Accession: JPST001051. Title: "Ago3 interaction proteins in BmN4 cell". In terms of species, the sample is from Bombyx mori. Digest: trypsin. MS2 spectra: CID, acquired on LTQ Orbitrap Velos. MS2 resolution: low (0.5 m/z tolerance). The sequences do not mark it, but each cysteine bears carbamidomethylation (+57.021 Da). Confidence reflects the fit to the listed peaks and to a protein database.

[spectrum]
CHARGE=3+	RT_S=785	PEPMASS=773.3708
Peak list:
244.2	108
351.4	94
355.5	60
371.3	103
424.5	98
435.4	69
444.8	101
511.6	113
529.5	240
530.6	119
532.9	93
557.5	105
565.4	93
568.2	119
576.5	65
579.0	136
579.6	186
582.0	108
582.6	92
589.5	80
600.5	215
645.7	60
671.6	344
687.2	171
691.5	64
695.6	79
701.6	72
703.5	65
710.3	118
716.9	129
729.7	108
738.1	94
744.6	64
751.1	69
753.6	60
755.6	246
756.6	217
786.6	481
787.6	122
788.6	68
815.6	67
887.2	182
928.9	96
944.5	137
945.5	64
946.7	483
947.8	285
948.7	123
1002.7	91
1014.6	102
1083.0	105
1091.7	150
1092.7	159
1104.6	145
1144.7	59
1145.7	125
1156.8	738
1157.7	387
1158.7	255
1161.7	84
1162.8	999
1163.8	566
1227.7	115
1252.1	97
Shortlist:
1) SPLHEHAN[Deamidated]GFAPLCDAASPTPK - 85%
PTMs: deamidation on N8
Molecular formula: C101H152N28O33S
Calculated monoisotopic mass: 2317.0797 Da
Precursor error: +4.7 ppm
Share of listed intensity explained: 60%
Bonds covered: 11 of 21
Neutral mass: 2317.091 Da
Order not shown by the fragments: S1-H4, E5-H6, A7-G9, P12-L13, S18-T20, P21-K22
Peak assignments: {"y2+": 244.2, "b6++": 351.4, "y4-H2O+": 424.5, "b4+": 435.4, "y5+": 529.5, "y11++": 579.0, "b11++": 582.0, "y6+": 600.5, "y7+": 671.6, "b13++": 687.2, "b6+": 701.6, "y8+": 786.6, "y8+ isotope": 787.6, "b15-H2O++": 815.6, "b9+": 944.5, "b9+ isotope": 945.5, "y9+": 946.7, "y9+ isotope": 947.8, "b10+": 1091.7, "b11-H2O+": 1144.7, "b11-NH3+": 1145.7, "y11+": 1156.8, "y11+ isotope": 1157.7, "b11+": 1162.8, "b11+ isotope": 1163.8, "y12+": 1227.7}